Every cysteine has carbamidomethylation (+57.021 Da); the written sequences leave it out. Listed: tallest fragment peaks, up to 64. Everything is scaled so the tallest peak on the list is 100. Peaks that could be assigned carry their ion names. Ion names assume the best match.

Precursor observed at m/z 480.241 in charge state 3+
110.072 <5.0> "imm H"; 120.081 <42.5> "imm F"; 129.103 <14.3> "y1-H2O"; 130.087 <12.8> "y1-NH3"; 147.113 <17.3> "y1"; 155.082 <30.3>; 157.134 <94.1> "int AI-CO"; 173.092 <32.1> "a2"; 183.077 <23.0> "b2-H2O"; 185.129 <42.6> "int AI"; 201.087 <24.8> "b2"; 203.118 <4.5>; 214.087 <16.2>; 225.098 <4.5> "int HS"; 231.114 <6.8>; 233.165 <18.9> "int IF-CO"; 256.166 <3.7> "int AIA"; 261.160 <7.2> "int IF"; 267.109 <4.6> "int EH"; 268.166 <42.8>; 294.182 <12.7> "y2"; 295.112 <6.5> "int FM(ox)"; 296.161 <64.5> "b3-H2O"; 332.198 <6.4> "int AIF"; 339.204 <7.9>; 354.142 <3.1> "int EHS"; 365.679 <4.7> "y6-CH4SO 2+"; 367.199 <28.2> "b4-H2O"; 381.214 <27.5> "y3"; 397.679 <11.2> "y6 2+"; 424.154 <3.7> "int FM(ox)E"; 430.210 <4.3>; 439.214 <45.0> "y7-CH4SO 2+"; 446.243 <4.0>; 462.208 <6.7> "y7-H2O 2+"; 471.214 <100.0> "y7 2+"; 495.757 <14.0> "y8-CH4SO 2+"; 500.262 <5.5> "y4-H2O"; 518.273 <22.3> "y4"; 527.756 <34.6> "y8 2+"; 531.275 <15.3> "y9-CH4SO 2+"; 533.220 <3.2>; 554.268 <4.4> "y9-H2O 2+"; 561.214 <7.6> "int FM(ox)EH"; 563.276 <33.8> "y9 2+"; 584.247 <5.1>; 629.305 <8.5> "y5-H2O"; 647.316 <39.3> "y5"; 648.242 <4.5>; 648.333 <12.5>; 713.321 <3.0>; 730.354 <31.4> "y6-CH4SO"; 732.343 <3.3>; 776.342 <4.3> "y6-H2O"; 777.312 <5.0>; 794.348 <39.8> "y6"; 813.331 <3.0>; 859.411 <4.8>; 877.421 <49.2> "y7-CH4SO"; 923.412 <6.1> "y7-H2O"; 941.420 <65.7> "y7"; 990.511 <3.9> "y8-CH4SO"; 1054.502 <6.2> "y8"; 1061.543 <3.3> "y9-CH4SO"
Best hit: EAIAIFM(ox)EHSFK (0.99)
Share of listed intensity explained: 87%; Protein match: Guanylate-binding protein 6 (GBP6, Q6ZN66)

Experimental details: organism=Homo sapiens. Protein digestion was performed with trypsin. The experiment used HCD for fragmentation.